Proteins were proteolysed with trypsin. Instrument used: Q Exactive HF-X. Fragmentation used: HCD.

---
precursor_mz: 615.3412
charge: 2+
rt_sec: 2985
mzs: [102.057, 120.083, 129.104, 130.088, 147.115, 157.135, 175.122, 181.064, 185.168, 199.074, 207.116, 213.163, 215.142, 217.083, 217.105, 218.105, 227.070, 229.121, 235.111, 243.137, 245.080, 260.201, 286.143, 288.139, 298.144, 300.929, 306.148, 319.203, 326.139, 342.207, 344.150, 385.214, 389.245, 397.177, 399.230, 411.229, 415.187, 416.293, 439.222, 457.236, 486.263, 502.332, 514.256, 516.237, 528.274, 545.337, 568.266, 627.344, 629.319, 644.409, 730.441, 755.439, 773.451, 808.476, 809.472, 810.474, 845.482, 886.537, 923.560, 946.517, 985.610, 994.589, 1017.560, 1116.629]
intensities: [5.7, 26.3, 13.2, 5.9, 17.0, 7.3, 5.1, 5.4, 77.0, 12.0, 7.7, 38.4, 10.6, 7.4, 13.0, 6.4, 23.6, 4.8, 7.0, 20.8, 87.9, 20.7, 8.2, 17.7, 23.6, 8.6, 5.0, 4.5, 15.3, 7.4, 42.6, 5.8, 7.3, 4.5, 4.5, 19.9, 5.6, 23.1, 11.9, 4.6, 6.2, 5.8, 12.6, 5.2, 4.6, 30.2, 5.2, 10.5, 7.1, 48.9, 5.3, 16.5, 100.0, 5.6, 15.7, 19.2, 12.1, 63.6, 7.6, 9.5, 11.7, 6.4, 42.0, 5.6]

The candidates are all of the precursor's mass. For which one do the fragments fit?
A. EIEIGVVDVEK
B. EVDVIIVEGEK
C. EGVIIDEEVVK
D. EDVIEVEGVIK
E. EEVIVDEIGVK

Selected: D, EDVIEVEGVIK. Matched b and y fragment ions: 2 for A, 4 for B, 4 for C, 11 for D and 3 for E.

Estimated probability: 99%
Peak annotations: {"y7": 773.451, "b2": 245.080, "internal VI-CO": 185.168, "y8": 886.537, "y6": 644.409, "b3": 344.150, "internal VI": 213.163, "y5": 545.337, "b2-H2O": 227.070, "y4": 416.293, "internal IE": 243.137, "y2": 260.201, "y1": 147.115, "y7-H2O": 755.439, "b3-H2O": 326.139, "y1-H2O": 129.104, "b4-H2O": 439.222, "y9": 985.610, "internal IE-CO": 215.142, "internal VEG": 286.143, "a2": 217.083, "internal VIE": 342.207, "y1-NH3": 130.088, "internal VEGV": 385.214, "a1": 102.057, "internal EVEG": 415.187, "b5-H2O": 568.266, "internal EV": 229.121, "b4": 457.236, "internal EGVI": 399.230}